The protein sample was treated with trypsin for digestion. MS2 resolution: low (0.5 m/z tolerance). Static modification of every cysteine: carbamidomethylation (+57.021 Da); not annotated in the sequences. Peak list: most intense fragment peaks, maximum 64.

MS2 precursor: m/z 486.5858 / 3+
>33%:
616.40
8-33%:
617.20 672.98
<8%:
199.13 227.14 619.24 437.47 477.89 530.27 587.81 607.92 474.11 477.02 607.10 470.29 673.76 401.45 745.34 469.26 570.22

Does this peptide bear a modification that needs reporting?
Modifications to report: none.

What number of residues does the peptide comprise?
Length: 14 residues.

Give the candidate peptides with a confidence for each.
LLGDSMTGITNHAK, 99%

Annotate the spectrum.
530.27	y10++
616.40	y12++
672.98	y13++
227.14	b2+
477.89	y9-H2O++
199.13	a2+

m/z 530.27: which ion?
m/z 530.27 is assigned as y10++, that is, the last 10 residues (SMTGITNHAK), charge 2+.

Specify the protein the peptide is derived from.
Talin-1 (A0A8W8NQ89), residues 1388 to 1401; number of other genes with the same peptide: 8.